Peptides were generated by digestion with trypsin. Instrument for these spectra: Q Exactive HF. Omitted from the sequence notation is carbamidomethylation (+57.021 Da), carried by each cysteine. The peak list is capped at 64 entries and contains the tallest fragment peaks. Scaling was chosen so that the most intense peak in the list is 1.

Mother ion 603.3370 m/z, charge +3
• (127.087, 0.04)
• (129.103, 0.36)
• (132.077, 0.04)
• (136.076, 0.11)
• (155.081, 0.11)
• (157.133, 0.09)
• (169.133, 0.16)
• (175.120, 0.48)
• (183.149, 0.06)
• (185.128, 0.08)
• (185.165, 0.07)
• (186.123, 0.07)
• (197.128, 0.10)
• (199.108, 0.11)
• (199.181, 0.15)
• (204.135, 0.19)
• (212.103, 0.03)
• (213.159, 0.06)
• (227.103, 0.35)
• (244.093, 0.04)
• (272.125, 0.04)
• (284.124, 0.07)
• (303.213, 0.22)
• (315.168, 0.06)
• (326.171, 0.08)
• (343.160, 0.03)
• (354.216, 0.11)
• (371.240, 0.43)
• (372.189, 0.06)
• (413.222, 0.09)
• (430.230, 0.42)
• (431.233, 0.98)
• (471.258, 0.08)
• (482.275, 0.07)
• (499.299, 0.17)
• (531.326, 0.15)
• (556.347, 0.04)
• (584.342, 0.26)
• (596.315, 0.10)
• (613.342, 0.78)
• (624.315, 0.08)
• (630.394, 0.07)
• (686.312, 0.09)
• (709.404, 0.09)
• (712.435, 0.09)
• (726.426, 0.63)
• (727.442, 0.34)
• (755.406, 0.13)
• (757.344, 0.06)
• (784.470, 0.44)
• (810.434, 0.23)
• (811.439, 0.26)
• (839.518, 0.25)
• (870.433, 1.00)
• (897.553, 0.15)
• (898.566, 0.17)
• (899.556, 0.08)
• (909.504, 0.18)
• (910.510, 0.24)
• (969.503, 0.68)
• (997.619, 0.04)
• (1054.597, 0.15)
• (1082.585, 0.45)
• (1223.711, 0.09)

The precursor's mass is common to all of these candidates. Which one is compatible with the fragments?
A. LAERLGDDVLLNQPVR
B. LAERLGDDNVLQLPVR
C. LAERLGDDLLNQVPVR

Candidate A. Matching the b and y ions to the spectrum gives 12 for A, 7 for B and 7 for C.

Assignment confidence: 0.99
Matched peaks: 870.433 -> b(8), 613.342 -> y(5), 969.503 -> b(9), 726.426 -> y(6), 175.120 -> y(1), 1082.585 -> b(10), 371.240 -> y(3), 839.518 -> y(7), 499.299 -> y(4), 169.133 -> internal PV-CO, 1054.597 -> a(10), 755.406 -> b(7), 354.216 -> y(3)-NH3, 596.315 -> y(5)-NH3, 197.128 -> internal PV, 157.133 -> a(2), 709.404 -> y(6)-NH3, 185.128 -> b(2), 185.165 -> internal VL-CO, 482.275 -> y(4)-NH3, 186.123 -> y(3)++, 213.159 -> internal VL
Probably mixed in: KAGDVIPEVLGPVVEKR (3+), giving 303.213 -> y(2), 372.189 -> b(4), 471.258 -> b(5), 531.326 -> y(4), 584.342 -> b(6), 630.394 -> y(5), 727.442 -> y(6), 784.470 -> y(7), 810.434 -> b(8), 897.553 -> y(8), 909.504 -> b(9)